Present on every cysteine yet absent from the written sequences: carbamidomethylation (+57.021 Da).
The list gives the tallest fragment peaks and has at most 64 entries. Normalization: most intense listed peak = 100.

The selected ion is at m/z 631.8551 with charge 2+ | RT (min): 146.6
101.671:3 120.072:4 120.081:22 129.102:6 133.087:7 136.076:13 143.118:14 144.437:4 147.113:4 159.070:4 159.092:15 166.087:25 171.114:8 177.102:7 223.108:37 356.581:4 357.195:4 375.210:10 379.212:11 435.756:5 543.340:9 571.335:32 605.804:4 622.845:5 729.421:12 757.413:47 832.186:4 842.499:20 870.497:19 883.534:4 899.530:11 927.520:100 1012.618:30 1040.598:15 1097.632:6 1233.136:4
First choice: RAFPVWLGIGF (99%)
Modifications: none; Theoretical neutral mass: 1261.6972 Da; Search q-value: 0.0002; Species: Saccharomyces cerevisiae; Observed mass: 1261.696 Da; Peptide ends: one end was not made by the enzyme; Order not fixed by the main ion series: R1-F3, P4-V5
Assignments: [(927.520, "b8+"), (757.413, "b6+"), (223.108, "y2+"), (571.335, "b5+"), (166.087, "y1+"), (120.081, "imm F"), (842.499, "a7+"), (870.497, "b7+"), (1040.598, "b9+"), (159.092, "imm W"), (143.118, "LG-CO internal"), (729.421, "a6+"), (899.530, "a8+"), (379.212, "b6++"), (375.210, "b3+"), (543.340, "a5+"), (171.114, "LG internal"), (1097.632, "b10+"), (622.845, "prec-H2O++"), (435.756, "b7++"), (357.195, "WLG internal")]

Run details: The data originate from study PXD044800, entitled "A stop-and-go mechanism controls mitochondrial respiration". Derived from Saccharomyces cerevisiae. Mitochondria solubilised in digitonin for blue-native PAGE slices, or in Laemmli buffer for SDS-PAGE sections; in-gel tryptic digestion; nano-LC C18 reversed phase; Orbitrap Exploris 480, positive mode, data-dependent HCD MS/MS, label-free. Recorded for this sample: material: mitochondria. The protease here was trypsin. Source instrument: Orbitrap Exploris 480.